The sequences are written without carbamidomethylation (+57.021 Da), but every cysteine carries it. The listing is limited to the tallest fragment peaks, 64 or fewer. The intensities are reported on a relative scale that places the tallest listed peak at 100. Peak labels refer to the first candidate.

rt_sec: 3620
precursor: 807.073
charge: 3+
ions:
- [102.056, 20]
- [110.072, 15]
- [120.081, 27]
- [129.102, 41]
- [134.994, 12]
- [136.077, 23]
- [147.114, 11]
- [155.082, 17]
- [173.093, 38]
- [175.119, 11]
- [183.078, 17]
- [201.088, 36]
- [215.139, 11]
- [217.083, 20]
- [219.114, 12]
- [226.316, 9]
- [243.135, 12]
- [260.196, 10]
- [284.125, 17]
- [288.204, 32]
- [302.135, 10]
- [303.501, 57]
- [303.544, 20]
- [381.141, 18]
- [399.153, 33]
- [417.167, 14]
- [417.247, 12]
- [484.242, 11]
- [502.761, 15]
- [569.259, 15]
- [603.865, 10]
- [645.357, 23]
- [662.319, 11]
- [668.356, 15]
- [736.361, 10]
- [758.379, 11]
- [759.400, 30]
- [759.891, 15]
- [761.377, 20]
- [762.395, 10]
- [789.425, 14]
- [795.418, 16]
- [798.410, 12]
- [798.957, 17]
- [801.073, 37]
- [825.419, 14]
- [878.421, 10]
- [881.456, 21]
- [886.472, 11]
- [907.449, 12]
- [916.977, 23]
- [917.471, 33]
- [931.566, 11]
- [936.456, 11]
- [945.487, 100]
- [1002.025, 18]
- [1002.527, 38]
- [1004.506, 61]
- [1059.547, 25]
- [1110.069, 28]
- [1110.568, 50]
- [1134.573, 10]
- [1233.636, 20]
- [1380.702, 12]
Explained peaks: y1 = 175.12; y2 = 288.20; y3 = 417.25; y5 = 645.36; y7 = 907.45; y8 = 1004.51; y8++ = 502.76; y10 = 1233.64; y11 = 1380.70; y12++ = 759.40; y14++ = 881.46; y15++ = 916.98; y16++ = 945.49; y17++ = 1002.03; y18++ = 1059.55; y19++ = 1110.07; b2 = 201.09; b3 = 302.14; b4 = 417.17; b2-H2O = 183.08; b3-H2O = 284.13; b4-H2O = 399.15; b6-H2O = 569.26; a1 = 102.06; a2 = 173.09; prec-H2O+++ = 801.07; EL-CO internal = 215.14; TD internal = 217.08; EL internal = 243.14; imm. H = 110.07; imm. F = 120.08; y15++ iso1 = 917.47; y17++ iso1 = 1002.53; y19++ iso1 = 1110.57
Peptide matches:
1) EATDLGALMHFTKPFDIDELR (confidence 99%)
PTMs: none
Formula: C108H167N27O34S
Calculated mass: 2418.1889 Da
Share of listed intensity explained: 65%
Cleavages seen: 15 of 20
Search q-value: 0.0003
Source protein: Response regulator (KB449_28260, A0ABT6TSF4)
Observed mass: 2418.197 Da
Residues the ladder does not order: E1-A2, L8-M9, T12-K13, F15-D16, I17-D18

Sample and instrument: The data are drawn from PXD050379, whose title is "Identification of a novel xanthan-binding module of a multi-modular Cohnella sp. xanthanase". The sample material stems from Cohnella sp. The sample: strain: 56 VKM B-36720; genome: JAZDQE000000000; material: culture supernatant (secretome); extract: in-gel tryptic digest. Enzyme: trypsin. Recorded with HCD fragmentation (instrument: Q Exactive HF).